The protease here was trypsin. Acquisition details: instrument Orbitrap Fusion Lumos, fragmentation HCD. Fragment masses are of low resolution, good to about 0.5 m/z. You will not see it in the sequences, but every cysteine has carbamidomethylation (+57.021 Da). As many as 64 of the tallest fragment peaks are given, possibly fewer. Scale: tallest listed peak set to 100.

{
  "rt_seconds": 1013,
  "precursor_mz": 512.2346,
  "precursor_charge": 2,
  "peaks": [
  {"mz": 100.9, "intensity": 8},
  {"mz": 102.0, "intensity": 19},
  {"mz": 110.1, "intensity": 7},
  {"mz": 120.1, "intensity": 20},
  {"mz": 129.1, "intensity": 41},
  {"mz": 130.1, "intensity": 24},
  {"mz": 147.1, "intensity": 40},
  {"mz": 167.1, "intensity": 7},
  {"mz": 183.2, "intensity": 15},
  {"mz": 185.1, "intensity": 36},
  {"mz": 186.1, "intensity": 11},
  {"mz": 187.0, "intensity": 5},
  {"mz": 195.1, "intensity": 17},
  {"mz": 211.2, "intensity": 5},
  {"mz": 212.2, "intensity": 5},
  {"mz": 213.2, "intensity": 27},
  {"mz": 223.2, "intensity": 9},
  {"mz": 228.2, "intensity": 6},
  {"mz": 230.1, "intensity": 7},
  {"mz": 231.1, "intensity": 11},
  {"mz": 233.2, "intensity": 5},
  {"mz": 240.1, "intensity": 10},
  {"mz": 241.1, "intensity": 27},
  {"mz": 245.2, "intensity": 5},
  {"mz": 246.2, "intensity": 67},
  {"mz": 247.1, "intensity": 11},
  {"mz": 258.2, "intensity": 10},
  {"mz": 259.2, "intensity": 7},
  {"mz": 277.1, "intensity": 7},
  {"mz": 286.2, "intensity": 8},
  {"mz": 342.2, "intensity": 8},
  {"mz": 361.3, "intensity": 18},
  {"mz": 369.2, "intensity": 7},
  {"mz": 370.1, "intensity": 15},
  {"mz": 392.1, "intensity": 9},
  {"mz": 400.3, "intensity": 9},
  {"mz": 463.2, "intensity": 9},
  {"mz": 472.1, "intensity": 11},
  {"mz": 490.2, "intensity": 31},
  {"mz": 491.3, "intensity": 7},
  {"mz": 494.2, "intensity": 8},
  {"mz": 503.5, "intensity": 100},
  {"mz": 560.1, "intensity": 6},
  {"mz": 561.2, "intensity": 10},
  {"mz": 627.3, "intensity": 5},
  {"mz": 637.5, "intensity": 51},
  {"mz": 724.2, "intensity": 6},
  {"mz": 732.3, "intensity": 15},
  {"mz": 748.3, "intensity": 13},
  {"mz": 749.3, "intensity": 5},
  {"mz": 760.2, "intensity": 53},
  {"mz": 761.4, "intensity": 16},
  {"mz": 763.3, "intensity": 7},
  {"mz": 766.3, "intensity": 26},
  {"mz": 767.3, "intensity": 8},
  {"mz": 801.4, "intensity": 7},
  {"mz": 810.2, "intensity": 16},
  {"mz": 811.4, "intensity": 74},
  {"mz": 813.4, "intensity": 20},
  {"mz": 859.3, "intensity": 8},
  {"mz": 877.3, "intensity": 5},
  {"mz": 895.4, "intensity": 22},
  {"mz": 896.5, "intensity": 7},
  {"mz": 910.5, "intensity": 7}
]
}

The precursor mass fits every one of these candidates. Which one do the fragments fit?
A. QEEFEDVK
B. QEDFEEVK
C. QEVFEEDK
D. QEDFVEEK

QEEFEDVK, option A.

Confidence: 0.99
Ion assignments: y1 (147.1) | y2 (246.2) | y3 (361.3) | y4 (490.2) | y5 (637.5) | y6 (766.3) | y7 (895.4) | b2 (258.2) | b7 (877.3) | y1-H2O (129.1) | y2-H2O (228.2) | b2-H2O (240.1) | b2-NH3 (241.1) | b3-H2O (369.2) | b3-NH3 (370.1) | b6-H2O (760.2) | b7-H2O (859.3) | a2 (230.1) | precursor-H2O++ (503.5) | immonium F (120.1) | y4 iso1 (491.3) | b6-H2O iso1 (761.4) | y6 iso1 (767.3) | y7 iso1 (896.5)